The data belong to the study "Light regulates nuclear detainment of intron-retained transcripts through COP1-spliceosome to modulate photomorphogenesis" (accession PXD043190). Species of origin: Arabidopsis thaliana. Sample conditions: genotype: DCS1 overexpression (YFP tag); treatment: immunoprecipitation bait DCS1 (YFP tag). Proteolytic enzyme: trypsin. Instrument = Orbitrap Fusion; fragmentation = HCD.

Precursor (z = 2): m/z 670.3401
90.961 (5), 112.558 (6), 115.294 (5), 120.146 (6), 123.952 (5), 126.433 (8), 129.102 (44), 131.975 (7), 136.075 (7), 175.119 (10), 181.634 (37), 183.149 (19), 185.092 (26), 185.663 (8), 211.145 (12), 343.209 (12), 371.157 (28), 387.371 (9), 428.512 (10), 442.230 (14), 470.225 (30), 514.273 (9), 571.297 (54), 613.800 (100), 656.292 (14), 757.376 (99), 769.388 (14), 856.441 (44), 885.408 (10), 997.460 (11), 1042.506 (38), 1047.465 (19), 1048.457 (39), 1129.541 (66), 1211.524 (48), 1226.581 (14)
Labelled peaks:
m/z 175.119: y1
m/z 343.209: y3
m/z 514.273: y5
m/z 571.297: y6
m/z 757.376: y7
m/z 856.441: y8
m/z 1042.506: y10
m/z 1129.541: y11
m/z 1226.581: y12
m/z 613.800: y12^2
m/z 211.145: b2
m/z 769.388: b7
m/z 183.149: a2
m/z 185.092: int. PS
m/z 371.157: int. PSGE
m/z 470.225: int. PSGEV
Peptide: IPSGEVWGGNPAR, probability 99%
Modifications: none | Precursor mass error: -1.8 ppm | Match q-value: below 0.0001 | Source protein: Gamma carbonic anhydrase 1, mitochondrial (GAMMACA1, Q9FWR5) | Species: Arabidopsis thaliana | Precursor neutral mass: 1338.666 Da | Residues whose order the peaks leave open: G4-E5, G9-N10, P11-A12